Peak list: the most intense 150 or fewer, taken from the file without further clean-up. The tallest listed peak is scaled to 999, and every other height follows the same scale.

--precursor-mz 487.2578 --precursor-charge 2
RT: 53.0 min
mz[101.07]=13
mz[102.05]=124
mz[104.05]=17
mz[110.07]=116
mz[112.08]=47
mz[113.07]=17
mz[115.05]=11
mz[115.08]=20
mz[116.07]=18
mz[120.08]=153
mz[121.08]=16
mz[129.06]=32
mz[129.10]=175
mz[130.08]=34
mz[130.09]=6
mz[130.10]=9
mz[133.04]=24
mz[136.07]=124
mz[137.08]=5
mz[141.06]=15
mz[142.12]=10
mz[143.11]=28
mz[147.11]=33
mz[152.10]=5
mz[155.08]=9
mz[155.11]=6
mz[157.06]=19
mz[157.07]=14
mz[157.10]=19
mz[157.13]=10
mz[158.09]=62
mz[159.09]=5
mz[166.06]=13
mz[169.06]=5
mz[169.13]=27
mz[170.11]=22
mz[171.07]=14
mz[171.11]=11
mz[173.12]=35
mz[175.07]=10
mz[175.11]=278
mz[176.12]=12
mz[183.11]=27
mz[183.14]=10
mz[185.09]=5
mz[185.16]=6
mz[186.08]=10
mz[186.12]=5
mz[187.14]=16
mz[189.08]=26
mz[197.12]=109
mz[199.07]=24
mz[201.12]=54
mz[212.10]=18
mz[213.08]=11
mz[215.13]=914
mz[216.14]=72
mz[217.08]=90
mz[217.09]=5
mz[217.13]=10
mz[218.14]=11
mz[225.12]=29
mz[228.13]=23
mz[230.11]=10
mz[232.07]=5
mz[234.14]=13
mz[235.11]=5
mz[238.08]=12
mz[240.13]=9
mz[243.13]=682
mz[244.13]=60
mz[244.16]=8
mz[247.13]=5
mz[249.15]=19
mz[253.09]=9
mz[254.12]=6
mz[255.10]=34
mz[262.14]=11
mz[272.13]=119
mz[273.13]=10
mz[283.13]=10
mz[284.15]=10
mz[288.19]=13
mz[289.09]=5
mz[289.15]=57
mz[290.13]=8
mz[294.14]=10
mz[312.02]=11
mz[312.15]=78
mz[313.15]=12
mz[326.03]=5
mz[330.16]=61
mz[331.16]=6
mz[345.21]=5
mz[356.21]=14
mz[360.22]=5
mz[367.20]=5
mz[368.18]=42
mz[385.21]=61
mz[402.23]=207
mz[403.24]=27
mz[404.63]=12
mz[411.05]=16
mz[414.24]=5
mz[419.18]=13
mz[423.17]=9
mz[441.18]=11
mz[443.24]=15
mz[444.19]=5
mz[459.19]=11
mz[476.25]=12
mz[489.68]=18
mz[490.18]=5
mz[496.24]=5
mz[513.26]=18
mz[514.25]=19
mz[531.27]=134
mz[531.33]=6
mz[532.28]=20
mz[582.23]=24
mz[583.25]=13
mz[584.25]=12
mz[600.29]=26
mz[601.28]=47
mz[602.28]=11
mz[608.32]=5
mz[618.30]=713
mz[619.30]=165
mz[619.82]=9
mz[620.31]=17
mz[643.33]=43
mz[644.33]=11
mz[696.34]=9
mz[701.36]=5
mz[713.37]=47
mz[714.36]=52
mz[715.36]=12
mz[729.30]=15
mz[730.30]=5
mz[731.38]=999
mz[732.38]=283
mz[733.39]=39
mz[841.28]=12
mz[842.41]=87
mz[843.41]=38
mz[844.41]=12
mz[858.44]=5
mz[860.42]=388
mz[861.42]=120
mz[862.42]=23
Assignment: LEAAEERR
Confidence: good, 90%
Mods: none
Chemical formula: C39H68N14O15
Share of listed intensity explained: 26%
Bonds covered: 4 of 7
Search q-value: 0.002
Assigned peaks: 731.38 y6; 860.42 y7; 732.38 y6 13C; 861.42 y7 13C; 842.41 y7-H2O; 385.21 b4; 714.36 y6-NH3; 713.37 y6-H2O; 733.39 y6 13C2; 843.41 y7-H2O 13C; 862.42 y7 13C2; 514.25 b5; 443.24 y3-NH3; 715.36 y6-NH3 13C; 844.41 y7-H2O 13C2; 496.24 b5-H2O; 367.20 b4-H2O

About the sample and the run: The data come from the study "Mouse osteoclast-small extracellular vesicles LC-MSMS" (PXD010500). The sample was taken from Mus musculus. Sample details: strain: RAW264.7; material: small extracellular vesicles from maturing osteoclasts; treatment: RANKL 100 ng/mL and M-CSF 10 ng/mL; medium: alpha-MEM with 10% FBS; extract: 100,000 g pellet, tryptic digest. Cleavage enzyme: trypsin. Measured on Q Exactive.